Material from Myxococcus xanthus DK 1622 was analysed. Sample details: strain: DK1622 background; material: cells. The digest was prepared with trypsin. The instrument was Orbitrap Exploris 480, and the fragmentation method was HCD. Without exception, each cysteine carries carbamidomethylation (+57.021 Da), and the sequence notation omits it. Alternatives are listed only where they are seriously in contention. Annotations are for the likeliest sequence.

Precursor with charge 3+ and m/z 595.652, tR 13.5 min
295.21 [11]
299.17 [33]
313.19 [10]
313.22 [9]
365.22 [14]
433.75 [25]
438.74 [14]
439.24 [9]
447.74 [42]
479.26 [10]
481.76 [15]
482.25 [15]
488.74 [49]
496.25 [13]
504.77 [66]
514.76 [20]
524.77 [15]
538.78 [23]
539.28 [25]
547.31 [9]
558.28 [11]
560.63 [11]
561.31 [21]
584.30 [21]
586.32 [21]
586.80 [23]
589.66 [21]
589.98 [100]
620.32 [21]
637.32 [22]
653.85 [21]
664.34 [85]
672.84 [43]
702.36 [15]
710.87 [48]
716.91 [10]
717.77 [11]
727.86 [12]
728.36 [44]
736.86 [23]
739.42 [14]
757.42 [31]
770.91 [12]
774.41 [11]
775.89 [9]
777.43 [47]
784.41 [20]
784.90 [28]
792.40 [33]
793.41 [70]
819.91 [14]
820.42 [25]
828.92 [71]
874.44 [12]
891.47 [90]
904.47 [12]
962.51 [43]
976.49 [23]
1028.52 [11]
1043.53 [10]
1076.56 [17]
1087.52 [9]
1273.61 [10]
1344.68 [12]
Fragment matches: y3+ +FAK at 365.22, y4+ +N at 479.26, y6+ +GQ at 664.34, y7+ +L at 777.43, y8+ +N at 891.47, y9+ +H at 1028.52, y9++ at 514.76, y10++ +S at 558.28, y12+ +GT at 1273.61, y12++ at 637.32, y13+ +A at 1344.68, y13++ at 672.84, y14++ +Q at 736.86, y15++ +L at 793.41, y16++ +A at 828.92, b3+ +KAL at 313.22, b8+ at 757.42, b9++ +H at 447.74, b10++ +N at 504.77, b11++ +L at 561.31, b13++ +GQ at 653.85, b14++ +N at 710.87, b15++ +F at 784.41, b16++ +A at 819.91, y8-NH3+ at 874.44, y14-H2O++ at 727.86, y14-NH3++ at 728.36, y15-NH3++ at 784.90, y16-NH3++ at 820.42, b3-H2O+ at 295.21, b8-H2O+ at 739.42, b9-H2O++ at 438.74, b9-NH3++ at 439.24, b10-NH3++ at 496.25, b14-NH3++ at 702.36, b15-NH3++ at 775.89, parent-H2O+++ at 589.66, parent-NH3+++ at 589.98, int LGQ at 299.17, int ALQ at 313.19
Likeliest peptide: KALQAGTSHNLGQNFAK - 99%
Calculated mass: 1783.9329 Da
Protein match: Proline--tRNA ligase (proS, Q1CXV1)
Taxon: Myxococcus xanthus
Observed mass: 1783.934 Da